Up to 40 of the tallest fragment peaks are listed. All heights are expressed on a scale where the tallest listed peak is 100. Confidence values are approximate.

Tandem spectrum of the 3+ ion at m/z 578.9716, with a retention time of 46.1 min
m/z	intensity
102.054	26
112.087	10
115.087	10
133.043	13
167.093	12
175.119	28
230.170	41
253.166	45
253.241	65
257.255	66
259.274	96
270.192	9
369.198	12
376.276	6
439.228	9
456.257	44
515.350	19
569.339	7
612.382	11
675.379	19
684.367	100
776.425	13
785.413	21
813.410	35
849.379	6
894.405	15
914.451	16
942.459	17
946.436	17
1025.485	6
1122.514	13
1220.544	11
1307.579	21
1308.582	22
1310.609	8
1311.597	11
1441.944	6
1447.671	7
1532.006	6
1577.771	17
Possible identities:
* IRADLDEETC[Carbamidomethyl]K[TMT6plex]R (99%)
Modifications: carbamidomethylation on C10 and a TMT 6/10/11-plex tag on K11
Elemental formula: C68[13C]4H124N21[15N]O25S
Calculated monoisotopic mass: 1733.8933 Da
Precursor mass error: -0.2 ppm
Matched intensity: 50%
Backbone bonds with an ion: 7 of 11
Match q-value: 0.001
From protein: Uncharacterized protein (MGAL_10B077567, A0A8B6HIW0)
Position in protein: 229-240
Neutral mass: 1733.893 Da
Order not fixed by the main ion series: I1-R2, A3-D4, T9-K11
Annotation: 175.119 [y1]; 270.192 [b2]; 456.257 [b4]; 569.339 [b5]; 684.367 [b6]; 813.410 [b7]; 942.459 [b8]; 515.350 [y2-NH3]; 675.379 [y3-NH3]; 776.425 [y4-NH3]; 253.166 [b2-NH3]; 439.228 [b4-NH3]; 1025.485 [b9-H2O]; 785.413 [a7]; 102.054 [Imm-E]; 112.087 [Imm-R-NH3]; 133.043 [Imm-C(cam)]; 230.170 [intact tag]

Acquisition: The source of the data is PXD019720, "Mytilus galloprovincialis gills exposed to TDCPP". organism=Mytilus galloprovincialis. The sample: run type: fraction series; material: gills; mixed conditions: control, solvent control (acetone) and TDCPP 10 µg/L at 7 and 28 days; extract: high pH reversed-phase peptide fraction; fraction: fraction 1. Digestion was done with trypsin. For these measurements the instrument was LTQ Orbitrap Elite.